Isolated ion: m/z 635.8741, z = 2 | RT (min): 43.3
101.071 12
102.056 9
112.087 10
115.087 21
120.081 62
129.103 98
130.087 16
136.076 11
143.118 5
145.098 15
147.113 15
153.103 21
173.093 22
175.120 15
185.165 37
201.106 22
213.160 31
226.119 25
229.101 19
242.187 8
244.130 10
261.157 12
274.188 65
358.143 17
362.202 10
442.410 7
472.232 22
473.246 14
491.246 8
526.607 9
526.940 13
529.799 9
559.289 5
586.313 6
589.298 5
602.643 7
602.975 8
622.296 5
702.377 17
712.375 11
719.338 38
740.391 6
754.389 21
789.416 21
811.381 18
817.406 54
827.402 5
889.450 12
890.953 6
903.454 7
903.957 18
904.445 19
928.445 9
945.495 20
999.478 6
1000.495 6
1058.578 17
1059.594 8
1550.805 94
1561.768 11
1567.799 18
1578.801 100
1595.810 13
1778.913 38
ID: IVIKDIAEDVR
P(correct): 0.99
Error: +3.5 ppm
Share of listed intensity explained: 23%
Bonds covered: 7 of 10
Neutral mass: 1269.734 Da
Fragment annotation: 175.120 -> y1 +R; 274.188 -> y2 +V; 589.298 -> y5 +AED; 702.377 -> y6 +I; 817.406 -> y7 +D; 945.495 -> y8 +K; 473.246 -> y8²⁺; 1058.578 -> y9 +I; 529.799 -> y9²⁺; 213.160 -> b2 +IV; 185.165 -> a2; 102.056 -> imm E; 112.087 -> imm R-NH3

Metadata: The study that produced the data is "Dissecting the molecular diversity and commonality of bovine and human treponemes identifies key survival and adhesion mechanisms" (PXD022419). The sample: material: cell pellet. The protease here was trypsin. Measured on Q Exactive.